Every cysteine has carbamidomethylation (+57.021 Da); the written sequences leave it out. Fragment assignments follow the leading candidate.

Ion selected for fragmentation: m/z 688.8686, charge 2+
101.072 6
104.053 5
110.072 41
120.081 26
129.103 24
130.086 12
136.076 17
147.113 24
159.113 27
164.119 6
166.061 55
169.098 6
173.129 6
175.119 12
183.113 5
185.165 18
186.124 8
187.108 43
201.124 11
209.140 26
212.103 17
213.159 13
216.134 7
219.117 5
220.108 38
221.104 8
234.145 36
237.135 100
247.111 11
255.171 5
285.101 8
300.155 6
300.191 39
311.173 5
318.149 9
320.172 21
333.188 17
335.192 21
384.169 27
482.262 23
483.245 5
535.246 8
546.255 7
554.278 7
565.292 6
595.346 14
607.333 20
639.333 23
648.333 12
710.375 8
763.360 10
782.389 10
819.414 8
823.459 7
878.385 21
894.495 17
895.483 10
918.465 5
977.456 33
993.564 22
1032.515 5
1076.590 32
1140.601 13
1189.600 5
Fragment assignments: immonium M 104.053; immonium H 110.072; immonium F 120.081; y1-H2O 129.103; y1-NH3 130.086; y1 147.113; a2 209.140; y2-H2O 216.134; internal M[Oxidation]V-CO 219.117; y2 234.145; b2 237.135; internal M[Oxidation]V 247.111; internal HM[Oxidation] 285.101; internal AID 300.155; internal M[Oxidation]VA 318.149; b3-CH4SO 320.172; y3 335.192; b3 384.169; y4 482.262; b4 483.245; b5 554.278; y5 595.346; y11-CH4SO^2 607.333; y11^2 639.333; y6 710.375; b7 782.389; y7 823.459; y8 894.495; y9 993.564; y10 1140.601
Peptide matches:
- VHM[Oxidation]VAIDIFTSK	very high, 99%
Intensity explained: 53% | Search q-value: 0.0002 | Protein: Eukaryotic translation initiation factor 5A-2 (iff-2, Q20751) | Organism: Caenorhabditis elegans | Order not shown by the fragments: none
Probable co-eluting peptide: SVLVVDDISDTGR/2 at m/z 688.36, with y1 175.119; b2 187.108; b3 300.191; y3 333.188; y5 535.246; y6 648.333; y7 763.360; y8 878.385; y9 977.456

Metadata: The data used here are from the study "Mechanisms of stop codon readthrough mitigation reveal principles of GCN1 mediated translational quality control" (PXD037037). Organisms in this study: Caenorhabditis elegans and Homo sapiens. The digestion used trypsin. The instrument was Q Exactive HF, and the fragmentation method was HCD.